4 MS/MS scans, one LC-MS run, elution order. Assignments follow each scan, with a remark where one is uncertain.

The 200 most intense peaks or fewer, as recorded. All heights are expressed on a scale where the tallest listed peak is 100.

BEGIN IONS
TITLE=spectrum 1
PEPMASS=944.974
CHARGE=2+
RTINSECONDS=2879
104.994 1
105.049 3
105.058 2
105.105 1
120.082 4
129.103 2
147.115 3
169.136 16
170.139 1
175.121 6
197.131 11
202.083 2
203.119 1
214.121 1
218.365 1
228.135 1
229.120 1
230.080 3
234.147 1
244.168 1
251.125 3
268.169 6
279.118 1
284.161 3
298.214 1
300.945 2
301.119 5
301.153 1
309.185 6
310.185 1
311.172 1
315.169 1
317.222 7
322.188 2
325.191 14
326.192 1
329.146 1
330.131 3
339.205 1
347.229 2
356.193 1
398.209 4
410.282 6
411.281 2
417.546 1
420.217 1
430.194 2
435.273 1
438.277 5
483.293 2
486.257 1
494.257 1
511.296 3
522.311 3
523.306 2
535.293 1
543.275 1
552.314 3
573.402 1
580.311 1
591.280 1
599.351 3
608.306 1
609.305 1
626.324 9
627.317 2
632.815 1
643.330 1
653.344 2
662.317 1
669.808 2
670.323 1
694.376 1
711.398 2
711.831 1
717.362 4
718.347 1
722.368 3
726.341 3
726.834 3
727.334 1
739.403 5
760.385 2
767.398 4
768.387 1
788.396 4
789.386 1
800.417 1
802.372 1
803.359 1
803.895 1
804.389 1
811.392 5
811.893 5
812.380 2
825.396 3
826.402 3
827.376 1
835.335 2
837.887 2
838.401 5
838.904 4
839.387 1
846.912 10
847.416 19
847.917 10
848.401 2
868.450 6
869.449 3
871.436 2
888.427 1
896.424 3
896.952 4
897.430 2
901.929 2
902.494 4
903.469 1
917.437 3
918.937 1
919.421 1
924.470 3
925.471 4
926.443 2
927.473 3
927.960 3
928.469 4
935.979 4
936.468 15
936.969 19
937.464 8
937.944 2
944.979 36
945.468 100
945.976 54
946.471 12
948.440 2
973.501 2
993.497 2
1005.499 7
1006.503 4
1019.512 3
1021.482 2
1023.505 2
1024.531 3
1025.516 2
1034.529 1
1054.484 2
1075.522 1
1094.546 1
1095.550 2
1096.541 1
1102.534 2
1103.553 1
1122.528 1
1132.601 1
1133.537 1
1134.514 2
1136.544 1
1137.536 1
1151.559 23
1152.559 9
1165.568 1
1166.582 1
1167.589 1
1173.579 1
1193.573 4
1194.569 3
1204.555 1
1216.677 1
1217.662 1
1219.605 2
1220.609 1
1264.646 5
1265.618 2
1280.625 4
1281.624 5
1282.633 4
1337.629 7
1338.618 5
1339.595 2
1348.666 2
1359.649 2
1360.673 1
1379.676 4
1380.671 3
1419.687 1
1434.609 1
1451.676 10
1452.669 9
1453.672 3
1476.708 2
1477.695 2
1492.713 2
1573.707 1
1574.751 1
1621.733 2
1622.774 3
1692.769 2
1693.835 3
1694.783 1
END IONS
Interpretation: PVAGINGSGMHTNMSLFR, probability 0.99
Identified fragments: 175.12 [y1] | 322.19 [y2] | 435.27 [y3] | 522.31 [y4] | 653.34 [y5] | 767.40 [y6] | 868.45 [y7] | 1005.50 [y8] | 1136.54 [y9] | 1193.57 [y10] | 1280.63 [y11] | 1337.63 [y12] | 1451.68 [y13] | 726.34 [y13 2+] | 811.39 [y15 2+] | 846.91 [y16 2+] | 197.13 [b2] | 268.17 [b3] | 325.19 [b4] | 438.28 [b5] | 552.31 [b6] | 1021.48 [b11] | 802.37 [y15-H2O 2+] | 838.40 [y16-NH3 2+] | 535.29 [b6-NH3] | 169.14 [a2] | 410.28 [a5] | 935.98 [parent-H2O 2+] | 936.47 [parent-NH3 2+] | 944.98 [parent 2+] | 202.08 [int(GSG)] | 228.14 [int(VAG)] | 120.08 [imm. F] | 170.14 [a2 iso1] | 326.19 [b4 iso1] | 411.28 [a5 iso1] | 811.89 [y15 2+ iso1] | 838.90 [y16-NH3 2+ iso1] | 847.42 [y16 2+ iso1] | 847.92 [y16 2+ iso2] | 869.45 [y7 iso1] | 936.97 [parent-NH3 2+ iso1] | 937.46 [parent-NH3 2+ iso2] | 1006.50 [y8 iso1] | 1194.57 [y10 iso1] | 1281.62 [y11 iso1] | 1282.63 [y11 iso2] | 1452.67 [y13 iso1] | 1453.67 [y13 iso2]

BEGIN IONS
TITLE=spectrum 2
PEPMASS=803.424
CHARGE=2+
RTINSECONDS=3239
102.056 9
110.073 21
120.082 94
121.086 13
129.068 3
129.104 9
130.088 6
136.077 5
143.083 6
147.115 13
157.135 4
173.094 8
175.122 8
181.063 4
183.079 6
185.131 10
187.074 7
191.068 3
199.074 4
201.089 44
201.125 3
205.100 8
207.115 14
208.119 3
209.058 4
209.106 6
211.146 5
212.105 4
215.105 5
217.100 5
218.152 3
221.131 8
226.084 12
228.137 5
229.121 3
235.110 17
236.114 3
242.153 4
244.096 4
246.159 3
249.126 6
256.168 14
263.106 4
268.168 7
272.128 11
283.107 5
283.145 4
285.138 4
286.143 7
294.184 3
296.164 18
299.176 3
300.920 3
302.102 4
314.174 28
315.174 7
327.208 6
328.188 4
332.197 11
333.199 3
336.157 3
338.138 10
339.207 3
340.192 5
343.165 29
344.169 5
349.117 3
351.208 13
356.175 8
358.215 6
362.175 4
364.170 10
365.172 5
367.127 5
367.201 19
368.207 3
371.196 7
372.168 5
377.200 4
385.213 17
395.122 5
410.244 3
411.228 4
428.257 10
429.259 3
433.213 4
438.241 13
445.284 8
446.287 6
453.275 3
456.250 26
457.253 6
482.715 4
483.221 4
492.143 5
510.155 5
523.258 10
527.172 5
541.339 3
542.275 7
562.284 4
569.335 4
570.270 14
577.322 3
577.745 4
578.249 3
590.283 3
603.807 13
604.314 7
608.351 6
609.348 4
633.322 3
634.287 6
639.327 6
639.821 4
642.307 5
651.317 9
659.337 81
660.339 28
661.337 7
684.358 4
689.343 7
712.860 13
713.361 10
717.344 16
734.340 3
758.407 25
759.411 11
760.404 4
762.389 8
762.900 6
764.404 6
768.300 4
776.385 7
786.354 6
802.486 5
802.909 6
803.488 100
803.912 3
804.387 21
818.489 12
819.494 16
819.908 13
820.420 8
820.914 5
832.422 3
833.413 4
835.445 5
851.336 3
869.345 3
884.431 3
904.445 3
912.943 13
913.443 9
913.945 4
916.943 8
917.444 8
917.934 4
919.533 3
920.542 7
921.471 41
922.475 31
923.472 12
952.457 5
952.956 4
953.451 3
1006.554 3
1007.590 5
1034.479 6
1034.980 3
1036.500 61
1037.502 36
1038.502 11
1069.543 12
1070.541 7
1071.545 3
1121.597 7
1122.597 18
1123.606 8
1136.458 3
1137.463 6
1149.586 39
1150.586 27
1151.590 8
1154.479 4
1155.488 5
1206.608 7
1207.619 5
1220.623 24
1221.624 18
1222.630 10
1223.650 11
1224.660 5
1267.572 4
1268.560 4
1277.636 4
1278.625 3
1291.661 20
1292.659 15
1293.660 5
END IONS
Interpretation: EAIAALDYVPNAMAR picked at isotope +1, probability 0.99
Identified fragments: 175.12 [y1] | 246.16 [y2] | 377.20 [y3] | 562.28 [y5] | 659.34 [y6] | 758.41 [y7] | 921.47 [y8] | 1036.50 [y9] | 1149.59 [y10] | 1220.62 [y11] | 1291.66 [y12] | 201.09 [b2] | 314.17 [b3] | 385.21 [b4] | 456.25 [b5] | 569.34 [b6] | 684.36 [b7] | 642.31 [y6-NH3] | 371.20 [y7-NH3 2+] | 904.45 [y8-NH3] | 183.08 [b2-H2O] | 296.16 [b3-H2O] | 367.20 [b4-H2O] | 438.24 [b5-H2O] | 102.06 [a1] | 173.09 [a2] | 428.26 [a5] | 541.34 [a6] | 256.17 [int(AIA)] | 283.15 [int(PNA)] | 327.21 [int(AIAA)] | 136.08 [imm. Y] | 315.17 [b3 iso1] | 368.21 [b4-H2O iso1] | 429.26 [a5 iso1] | 457.25 [b5 iso1] | 660.34 [y6 iso1] | 661.34 [y6 iso2] | 759.41 [y7 iso1] | 922.48 [y8 iso1] | 923.47 [y8 iso2] | 1037.50 [y9 iso1] | 1038.50 [y9 iso2] | 1150.59 [y10 iso1] | 1151.59 [y10 iso2] | 1221.62 [y11 iso1] | 1222.63 [y11 iso2] | 1292.66 [y12 iso1] | 1293.66 [y12 iso2]

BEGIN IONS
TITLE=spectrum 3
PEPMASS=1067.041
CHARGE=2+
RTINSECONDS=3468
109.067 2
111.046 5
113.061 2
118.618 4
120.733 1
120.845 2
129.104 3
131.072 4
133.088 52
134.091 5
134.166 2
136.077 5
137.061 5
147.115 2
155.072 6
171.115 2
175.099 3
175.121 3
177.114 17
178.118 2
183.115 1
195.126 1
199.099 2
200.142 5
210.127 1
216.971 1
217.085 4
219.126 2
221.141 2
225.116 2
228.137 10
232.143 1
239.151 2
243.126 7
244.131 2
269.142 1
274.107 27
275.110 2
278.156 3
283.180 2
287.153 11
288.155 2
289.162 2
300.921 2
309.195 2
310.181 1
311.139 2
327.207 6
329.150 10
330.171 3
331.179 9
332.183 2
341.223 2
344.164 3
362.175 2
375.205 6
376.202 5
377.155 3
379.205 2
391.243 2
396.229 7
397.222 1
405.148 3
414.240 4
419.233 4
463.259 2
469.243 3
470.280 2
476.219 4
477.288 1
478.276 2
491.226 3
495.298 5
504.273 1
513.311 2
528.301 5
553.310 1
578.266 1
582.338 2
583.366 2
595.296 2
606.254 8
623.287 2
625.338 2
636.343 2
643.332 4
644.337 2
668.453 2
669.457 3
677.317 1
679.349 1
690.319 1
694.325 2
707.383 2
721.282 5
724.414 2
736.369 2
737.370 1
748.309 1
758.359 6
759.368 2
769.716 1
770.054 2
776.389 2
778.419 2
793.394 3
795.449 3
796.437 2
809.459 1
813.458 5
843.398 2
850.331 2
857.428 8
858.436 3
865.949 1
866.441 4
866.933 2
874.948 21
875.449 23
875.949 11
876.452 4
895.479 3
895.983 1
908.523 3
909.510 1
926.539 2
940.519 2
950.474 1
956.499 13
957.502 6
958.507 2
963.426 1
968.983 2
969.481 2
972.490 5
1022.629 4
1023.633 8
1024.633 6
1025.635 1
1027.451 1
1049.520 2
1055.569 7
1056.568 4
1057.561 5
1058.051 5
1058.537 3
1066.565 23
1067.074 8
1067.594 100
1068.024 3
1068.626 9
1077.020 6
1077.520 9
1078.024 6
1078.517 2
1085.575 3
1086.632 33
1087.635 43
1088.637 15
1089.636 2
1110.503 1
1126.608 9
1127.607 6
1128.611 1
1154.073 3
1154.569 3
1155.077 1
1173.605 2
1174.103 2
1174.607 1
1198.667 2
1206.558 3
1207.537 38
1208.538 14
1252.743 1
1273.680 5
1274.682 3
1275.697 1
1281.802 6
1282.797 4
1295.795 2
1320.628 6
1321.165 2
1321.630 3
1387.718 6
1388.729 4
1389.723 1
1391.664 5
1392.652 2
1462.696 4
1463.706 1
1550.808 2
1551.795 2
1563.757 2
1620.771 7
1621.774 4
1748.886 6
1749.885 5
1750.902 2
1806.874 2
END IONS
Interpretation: QVVSVGTAAIPFLEN(+0.98)DDSNR, probability 0.95
Identified fragments: 175.12 [y1] | 376.20 [y3] | 491.23 [y4] | 606.25 [y5] | 721.28 [y6] | 850.33 [y7] | 1207.54 [y10] | 1320.63 [y11] | 1391.66 [y12] | 1462.70 [y13] | 1563.76 [y14] | 1620.77 [y15] | 1806.87 [y17] | 228.14 [b2] | 327.21 [b3] | 414.24 [b4] | 513.31 [b5] | 813.46 [b9] | 926.54 [b10] | 210.13 [b2-H2O] | 309.20 [b3-H2O] | 310.18 [b3-NH3] | 396.23 [b4-H2O] | 495.30 [b5-H2O] | 553.31 [b6-NH3] | 724.41 [b8-H2O] | 795.45 [b9-H2O] | 796.44 [b9-NH3] | 908.52 [b10-H2O] | 909.51 [b10-NH3] | 200.14 [a2] | 1058.54 [parent-NH3 2+] | 244.13 [int(SVG)] | 1208.54 [y10 iso1] | 1321.63 [y11 iso1] | 1463.71 [y13 iso1] | 1621.77 [y15 iso1]

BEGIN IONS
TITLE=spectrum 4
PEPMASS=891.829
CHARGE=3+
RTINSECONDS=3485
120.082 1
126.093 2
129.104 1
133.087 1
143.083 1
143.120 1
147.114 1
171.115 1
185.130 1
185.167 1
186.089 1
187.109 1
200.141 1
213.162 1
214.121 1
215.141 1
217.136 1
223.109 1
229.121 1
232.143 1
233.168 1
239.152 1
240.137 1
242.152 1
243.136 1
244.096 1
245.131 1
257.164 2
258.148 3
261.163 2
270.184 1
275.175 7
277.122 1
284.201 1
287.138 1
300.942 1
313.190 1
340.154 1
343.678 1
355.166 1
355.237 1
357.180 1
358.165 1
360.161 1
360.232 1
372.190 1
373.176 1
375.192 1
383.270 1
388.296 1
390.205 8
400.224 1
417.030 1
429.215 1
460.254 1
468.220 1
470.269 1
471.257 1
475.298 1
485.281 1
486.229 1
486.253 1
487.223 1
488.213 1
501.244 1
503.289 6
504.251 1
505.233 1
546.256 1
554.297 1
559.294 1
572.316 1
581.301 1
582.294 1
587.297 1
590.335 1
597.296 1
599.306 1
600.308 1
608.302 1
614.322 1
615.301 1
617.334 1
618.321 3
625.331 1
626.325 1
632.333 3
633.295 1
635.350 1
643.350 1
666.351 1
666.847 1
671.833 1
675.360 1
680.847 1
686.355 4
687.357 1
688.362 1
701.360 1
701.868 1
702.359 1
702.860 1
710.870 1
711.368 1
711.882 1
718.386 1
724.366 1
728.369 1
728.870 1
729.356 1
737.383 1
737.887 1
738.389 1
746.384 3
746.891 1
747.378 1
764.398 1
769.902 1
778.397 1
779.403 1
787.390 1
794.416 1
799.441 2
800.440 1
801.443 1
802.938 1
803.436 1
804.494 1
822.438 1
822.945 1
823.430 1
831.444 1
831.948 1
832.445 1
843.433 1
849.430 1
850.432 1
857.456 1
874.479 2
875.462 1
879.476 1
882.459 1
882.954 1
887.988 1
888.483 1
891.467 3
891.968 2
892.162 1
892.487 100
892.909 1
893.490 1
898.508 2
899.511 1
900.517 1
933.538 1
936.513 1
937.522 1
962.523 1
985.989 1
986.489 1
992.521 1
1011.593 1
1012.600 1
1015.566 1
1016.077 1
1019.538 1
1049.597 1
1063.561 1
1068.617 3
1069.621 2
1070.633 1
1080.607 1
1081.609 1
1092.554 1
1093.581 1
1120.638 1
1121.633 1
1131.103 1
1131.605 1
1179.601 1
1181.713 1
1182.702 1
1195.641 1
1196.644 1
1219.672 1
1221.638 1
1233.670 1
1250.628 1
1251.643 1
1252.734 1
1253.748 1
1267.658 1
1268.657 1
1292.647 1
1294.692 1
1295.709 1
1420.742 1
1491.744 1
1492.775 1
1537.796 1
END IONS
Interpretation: unidentified

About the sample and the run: enzyme=trypsin. Fragmentation: HCD; instrument: Q Exactive HF-X.